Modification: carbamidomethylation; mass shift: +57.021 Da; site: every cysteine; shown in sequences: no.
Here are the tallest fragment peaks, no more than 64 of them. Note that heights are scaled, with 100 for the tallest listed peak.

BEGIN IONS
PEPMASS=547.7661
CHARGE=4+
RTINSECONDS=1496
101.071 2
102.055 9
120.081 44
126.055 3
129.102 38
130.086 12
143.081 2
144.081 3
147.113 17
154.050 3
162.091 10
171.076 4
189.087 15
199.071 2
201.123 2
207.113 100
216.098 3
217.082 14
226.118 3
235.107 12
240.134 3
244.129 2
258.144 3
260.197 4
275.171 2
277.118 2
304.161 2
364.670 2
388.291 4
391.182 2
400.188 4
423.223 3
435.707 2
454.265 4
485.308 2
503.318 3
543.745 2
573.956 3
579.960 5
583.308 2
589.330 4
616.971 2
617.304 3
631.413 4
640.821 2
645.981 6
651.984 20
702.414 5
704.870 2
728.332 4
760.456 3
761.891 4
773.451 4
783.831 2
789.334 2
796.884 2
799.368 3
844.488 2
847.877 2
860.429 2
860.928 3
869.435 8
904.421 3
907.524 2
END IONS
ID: SFSESQNKDEEFEKDKIK
Conf.: 0.99
Modified residues: none; Molecular formula: C94H146N24O36; Calculated mass: 2187.0332 Da; Bonds covered: 13 of 17; Organism: Homo sapiens; Residues whose order the peaks leave open: S1-F2, S3-E4, S5-Q6
Peak annotations:
101.071: imm. Q
102.055: imm. E
120.081: imm. F
129.102: y1-H2O
130.086: y1-NH3
147.113: y1
189.087: int(SE-CO)
199.071: int(SE-H2O)
207.113: a2
216.098: int(SQ)
217.082: int(SE)
235.107: b2
240.134: int(EK-H2O)
244.129: int(KD)
258.144: int(EK)
260.197: y2
277.118: int(EF)
388.291: y3
454.265: y7++
485.308: y4-H2O
503.318: y4
579.960: y14+++
583.308: y9++
631.413: y5
640.821: y10++
651.984: y16+++
704.870: y11++
760.456: y6
761.891: y12++
860.429: y14-H2O++
860.928: y14-NH3++
869.435: y14++
907.524: y7

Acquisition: Sampled organism(s): Homo sapiens. Conditions of this sample: method: strong cation exchange fractionation; extract: strong cation exchange peptide fraction; fraction: SCX fraction 5. Proteins were digested with trypsin. Precursor fragmentation: HCD.